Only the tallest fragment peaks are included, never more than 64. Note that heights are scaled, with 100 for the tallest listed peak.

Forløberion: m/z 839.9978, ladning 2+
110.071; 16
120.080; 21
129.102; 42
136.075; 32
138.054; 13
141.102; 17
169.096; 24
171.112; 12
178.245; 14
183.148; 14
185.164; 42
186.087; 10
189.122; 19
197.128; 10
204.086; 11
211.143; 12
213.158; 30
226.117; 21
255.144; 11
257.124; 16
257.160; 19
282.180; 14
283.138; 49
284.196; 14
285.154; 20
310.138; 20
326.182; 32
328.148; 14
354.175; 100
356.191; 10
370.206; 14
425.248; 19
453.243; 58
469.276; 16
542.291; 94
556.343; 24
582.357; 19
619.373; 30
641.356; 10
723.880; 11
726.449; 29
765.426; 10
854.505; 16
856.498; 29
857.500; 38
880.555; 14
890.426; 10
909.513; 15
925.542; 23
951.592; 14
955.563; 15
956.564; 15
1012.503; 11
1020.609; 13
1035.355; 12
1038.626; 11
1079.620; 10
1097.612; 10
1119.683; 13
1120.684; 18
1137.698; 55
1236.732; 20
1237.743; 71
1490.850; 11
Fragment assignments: y2-18 = 171.11 | a2 = 185.16 | internal AGG = 186.09 | y2 = 189.12 | b2 = 213.16 | internal PAG = 226.12 | internal AQG = 257.12 | internal PAGG = 283.14 | b3 = 284.20 | internal GGAV = 285.15 | internal PAGGA = 354.18 | internal QGIG = 356.19 | internal IAQG = 370.21 | internal PAGGAV = 453.24 | b5 = 469.28 | y7 = 542.29 | b6 = 582.36 | y8 = 641.36 | b9 = 880.56 | b10 = 951.59 | b11-18 = 1020.61 | b11 = 1038.63 | y13-18 = 1079.62 | y13 = 1097.61 | b12-18 = 1119.68 | b12-17 = 1120.68 | b12 = 1137.70 | b17 = 1490.85
Shortlist:
1) VIAQGIGKLASVPAGGAVA	0.99
Modifications: none
Formula: C75H131N21O22
Precursor mass error: +2.0 ppm
Intensity explained: 50%
Backbone bonds with an ion: 9 of 18
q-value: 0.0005
Species: Homo sapiens
Measured neutral mass: 1677.981 Da
Order not fixed by the main ion series: V1-I2, Q4-G5, G7-L9, P13-A17, V18-A19

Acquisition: In terms of species, the sample is from Homo sapiens. Data were acquired on peptides that had not been treated with a protease. How were the spectra acquired? On LTQ Orbitrap, using HCD.